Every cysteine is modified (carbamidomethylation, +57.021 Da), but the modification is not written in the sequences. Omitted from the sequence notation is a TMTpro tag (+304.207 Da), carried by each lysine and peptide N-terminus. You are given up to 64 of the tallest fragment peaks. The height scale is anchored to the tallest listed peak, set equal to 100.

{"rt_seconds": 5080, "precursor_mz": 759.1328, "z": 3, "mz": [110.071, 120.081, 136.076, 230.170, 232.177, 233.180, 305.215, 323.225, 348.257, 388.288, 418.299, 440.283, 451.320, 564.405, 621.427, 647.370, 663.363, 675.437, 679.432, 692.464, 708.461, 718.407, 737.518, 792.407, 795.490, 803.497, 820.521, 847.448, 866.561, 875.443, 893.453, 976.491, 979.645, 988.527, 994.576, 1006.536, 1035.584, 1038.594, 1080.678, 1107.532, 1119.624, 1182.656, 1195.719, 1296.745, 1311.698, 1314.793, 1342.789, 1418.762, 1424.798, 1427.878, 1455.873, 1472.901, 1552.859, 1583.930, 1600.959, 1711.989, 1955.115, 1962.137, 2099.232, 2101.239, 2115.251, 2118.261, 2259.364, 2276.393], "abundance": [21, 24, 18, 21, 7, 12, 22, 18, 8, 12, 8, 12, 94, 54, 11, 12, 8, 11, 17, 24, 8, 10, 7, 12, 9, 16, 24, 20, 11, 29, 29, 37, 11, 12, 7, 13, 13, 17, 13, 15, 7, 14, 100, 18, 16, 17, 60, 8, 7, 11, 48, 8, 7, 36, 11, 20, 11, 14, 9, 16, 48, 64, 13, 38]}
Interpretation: KELTDFLQQLK [99%]
Calculated monoisotopic mass: 2274.3769 Da
Error: -0.1 ppm
Protein: RING-type E3 ubiquitin transferase (Dzip3, D4A1V8)
Position in protein: 1053-1063
Species: Rattus norvegicus
Precursor neutral mass: 2274.377 Da
Marked peaks: 1195.719 b5+, 451.320 y1+, 1342.789 b6+, 564.405 y2+, 1455.873 b7+, 1583.930 b8+, 120.081 Imm-F, 820.521 y4+, 692.464 y3+, 305.215 intact tag, 1711.989 b9+, 1296.745 y8+, 1314.793 a6+, 803.497 y4-NH3+, 866.561 b2+, 979.645 b3+, 1427.878 a7+, 675.437 y3-NH3+, 737.518 b1+

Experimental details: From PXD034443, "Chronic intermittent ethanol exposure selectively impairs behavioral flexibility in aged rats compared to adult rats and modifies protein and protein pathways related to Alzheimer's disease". This sample is of Rattus norvegicus origin. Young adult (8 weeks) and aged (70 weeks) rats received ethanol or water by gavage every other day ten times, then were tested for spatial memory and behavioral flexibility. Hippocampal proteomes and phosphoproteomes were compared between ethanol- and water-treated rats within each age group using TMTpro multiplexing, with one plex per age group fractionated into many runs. Recorded for this sample: material: hippocampus; time: aged (70 weeks old at start); tmt mix: ethanol gavage and water gavage rats; fraction: 18. Proteolysis was carried out with trypsin. MS used: Q Exactive HF.